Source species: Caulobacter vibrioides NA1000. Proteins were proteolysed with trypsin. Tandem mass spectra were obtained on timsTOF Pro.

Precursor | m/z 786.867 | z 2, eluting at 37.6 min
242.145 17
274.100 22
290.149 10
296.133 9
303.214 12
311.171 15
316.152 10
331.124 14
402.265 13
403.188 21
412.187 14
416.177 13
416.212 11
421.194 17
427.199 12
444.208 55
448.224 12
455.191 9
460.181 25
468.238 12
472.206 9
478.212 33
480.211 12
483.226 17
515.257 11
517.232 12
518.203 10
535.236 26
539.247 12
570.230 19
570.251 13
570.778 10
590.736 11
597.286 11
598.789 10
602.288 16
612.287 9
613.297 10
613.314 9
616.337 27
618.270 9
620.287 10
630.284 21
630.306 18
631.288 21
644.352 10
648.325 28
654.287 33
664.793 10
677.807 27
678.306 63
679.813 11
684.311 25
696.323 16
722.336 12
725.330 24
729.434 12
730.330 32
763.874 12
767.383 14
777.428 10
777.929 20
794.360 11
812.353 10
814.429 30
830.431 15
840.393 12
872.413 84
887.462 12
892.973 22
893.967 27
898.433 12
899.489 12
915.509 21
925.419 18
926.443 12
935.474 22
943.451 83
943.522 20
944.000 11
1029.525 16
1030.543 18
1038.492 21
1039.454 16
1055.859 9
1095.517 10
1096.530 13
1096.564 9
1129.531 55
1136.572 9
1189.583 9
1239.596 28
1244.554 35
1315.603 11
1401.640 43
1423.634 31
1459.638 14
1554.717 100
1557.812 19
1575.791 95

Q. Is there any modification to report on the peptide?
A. No modification to report.

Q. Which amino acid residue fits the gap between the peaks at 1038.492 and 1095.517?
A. The interval measures 57.025 and matches glycine (G), residue mass 57.021.

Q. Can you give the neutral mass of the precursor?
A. Subtract 1.00728 from the m/z and multiply the result by 2: 1571.719 Da.

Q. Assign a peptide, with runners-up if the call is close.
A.
- IGSADWASHLGGSDSL (prob. 99%)

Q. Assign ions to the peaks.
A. 421.194 y4 | 478.212 y5 | 535.236 y6 | 648.325 y7 | 872.413 y9 | 943.451 y10 | 1129.531 y11 | 1244.554 y12 | 1315.603 y13 | 1459.638 y15 | 730.330 y15^2 | 444.208 b5 | 630.284 b6 | 925.419 b9 | 1038.492 b10 | 1095.517 b11 | 1239.596 b13 | 620.287 b13^2 | 677.807 b14^2 | 316.152 y3-H2O | 403.188 y4-H2O | 517.232 y6-H2O | 630.306 y7-H2O | 767.383 y8-H2O | 311.171 b4-H2O | 612.287 b6-H2O | 1423.634 b15-H2O | 416.212 a5 | 331.124 int(GSAD) | 460.181 int(SADW) | 1096.530 b11+i

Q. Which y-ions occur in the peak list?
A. y4, y5, y6, y7, y9, y10, y11, y12, y13 and y15.

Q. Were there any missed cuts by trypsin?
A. None were missed.

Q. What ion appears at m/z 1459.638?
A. It is y15 at m/z 1459.638: the last 15 residues (GSADWASHLGGSDSL), charge 1+.